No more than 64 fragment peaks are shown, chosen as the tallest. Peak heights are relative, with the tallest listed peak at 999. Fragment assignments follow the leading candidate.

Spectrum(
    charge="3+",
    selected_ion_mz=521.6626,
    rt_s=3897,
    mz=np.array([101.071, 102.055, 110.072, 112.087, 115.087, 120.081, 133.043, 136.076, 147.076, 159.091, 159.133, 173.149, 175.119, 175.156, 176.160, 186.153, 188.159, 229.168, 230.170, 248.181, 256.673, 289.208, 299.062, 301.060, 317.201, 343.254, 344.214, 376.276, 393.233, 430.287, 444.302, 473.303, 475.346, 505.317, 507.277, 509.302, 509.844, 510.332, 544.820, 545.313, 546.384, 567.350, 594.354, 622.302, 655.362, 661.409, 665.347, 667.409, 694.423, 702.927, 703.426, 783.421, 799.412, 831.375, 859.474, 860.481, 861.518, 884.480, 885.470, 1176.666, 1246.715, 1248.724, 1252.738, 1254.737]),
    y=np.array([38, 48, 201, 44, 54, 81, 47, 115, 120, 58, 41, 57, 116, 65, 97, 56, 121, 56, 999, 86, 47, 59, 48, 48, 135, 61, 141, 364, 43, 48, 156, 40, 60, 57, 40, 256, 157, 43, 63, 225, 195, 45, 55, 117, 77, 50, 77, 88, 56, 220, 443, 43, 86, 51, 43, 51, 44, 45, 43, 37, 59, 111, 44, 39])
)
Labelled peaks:
* 230.17 = tag ion
* 376.28 = y1
* 509.30 = b5++
* 545.31 = b3
* 546.38 = y3
* 317.20 = b1
* 544.82 = b6++
* 475.35 = y2
* 289.21 = a1
* 594.35 = b7++
* 661.41 = y4
* 430.29 = b2
* 567.35 = y6++
ID: [+229.1629]-SLDK[+229.1629]DAVK[+229.1629]
Confidence: secure
Calculated mass: 1561.9648 Da; Backbone bonds with an ion: 7 of 7; Residues the ladder does not order: none

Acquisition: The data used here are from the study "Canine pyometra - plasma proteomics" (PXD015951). This sample is of Canis lupus familiaris origin. Peptides were produced with trypsin as the protease. Acquired on Q Exactive Plus.